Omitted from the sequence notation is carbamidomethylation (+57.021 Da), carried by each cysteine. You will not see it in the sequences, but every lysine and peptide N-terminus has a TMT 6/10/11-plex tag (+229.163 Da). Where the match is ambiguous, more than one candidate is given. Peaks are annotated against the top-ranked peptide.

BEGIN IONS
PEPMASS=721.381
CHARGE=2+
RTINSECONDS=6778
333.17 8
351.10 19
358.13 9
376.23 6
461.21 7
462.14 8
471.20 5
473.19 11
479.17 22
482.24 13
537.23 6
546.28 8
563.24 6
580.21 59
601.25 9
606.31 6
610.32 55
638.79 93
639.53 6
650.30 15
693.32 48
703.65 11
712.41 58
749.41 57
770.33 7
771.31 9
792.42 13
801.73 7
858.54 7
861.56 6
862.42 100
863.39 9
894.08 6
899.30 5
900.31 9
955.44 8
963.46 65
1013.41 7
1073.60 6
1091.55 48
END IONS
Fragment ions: 333.17: y3-18, 351.10: y3, 358.13: b1, 461.21: y4-18, 462.14: y4-17, 479.17: y4, 563.24: y5-17, 580.21: y5, 650.30: b3, 693.32: y6, 712.41: precursor-18^2+, 749.41: b4, 792.42: y7, 862.42: b5, 863.39: b5 iso1, 955.44: y8, 963.46: b6, 1073.60: b7-18, 1091.55: b7
Match: QEYVLTQQGF
Certainty: 0.99
Other contenders: -
Elemental formula: C63[13C]4H101N14[15N]O20
Monoisotopic mass: 1440.7452 Da
Share of listed intensity explained: 66%
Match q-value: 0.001
Taxon: Homo sapiens
Neutral mass: 1440.747 Da

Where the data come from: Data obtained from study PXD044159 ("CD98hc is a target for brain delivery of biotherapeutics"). Organism of origin: Homo sapiens. Protease used: trypsin. Spectra were acquired by CID fragmentation; the instrument was Orbitrap Fusion. Fragment m/z values are accurate only to about 0.5.